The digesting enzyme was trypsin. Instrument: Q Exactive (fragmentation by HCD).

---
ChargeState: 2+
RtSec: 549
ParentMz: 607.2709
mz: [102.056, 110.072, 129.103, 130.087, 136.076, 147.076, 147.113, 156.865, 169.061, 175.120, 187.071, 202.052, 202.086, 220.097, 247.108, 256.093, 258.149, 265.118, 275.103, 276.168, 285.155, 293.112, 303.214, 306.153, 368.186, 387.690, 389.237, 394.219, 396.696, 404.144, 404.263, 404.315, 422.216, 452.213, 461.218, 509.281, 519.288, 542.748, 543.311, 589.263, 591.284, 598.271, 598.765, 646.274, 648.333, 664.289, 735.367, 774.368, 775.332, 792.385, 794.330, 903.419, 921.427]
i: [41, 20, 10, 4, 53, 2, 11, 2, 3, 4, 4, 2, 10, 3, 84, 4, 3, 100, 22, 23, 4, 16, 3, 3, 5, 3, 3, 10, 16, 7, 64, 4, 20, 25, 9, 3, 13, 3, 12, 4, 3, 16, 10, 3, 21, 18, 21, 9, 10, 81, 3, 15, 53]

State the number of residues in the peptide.
The peptide is 10 residues long.

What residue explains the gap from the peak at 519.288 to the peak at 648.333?
Gap: 129.045 | Match: glutamate (E) | Residue mass: 129.043

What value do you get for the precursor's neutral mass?
The neutral mass is 1212.527 Da, from (m/z − 1.00728) × 2.

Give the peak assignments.
147.113 is y1, 303.214 is y2, 404.263 is y3, 519.288 is y4, 648.333 is y5, 735.367 is y6, 368.186 is y6^2, 792.385 is y7, 396.696 is y7^2, 921.427 is y8, 461.218 is y8^2, 542.748 is y9^2, 293.112 is b2, 129.103 is y1-H2O, 130.087 is y1-NH3, 774.368 is y7-H2O, 387.690 is y7-H2O^2, 903.419 is y8-H2O, 452.213 is y8-H2O^2, 275.103 is b2-H2O, 404.144 is b3-H2O, 102.056 is a1, 265.118 is a2, 598.271 is precursor-H2O^2, 169.061 is internal-EG-H2O, 187.071 is internal-EG, 136.076 is imm Y

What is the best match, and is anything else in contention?
#1 EYEGSEDTRK (confidence 99%)

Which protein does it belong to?
Angiomotin (AMOT, Q4VCS5), residues 526 to 535.

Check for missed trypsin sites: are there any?
The chain stayed uncut after R9, which makes 1.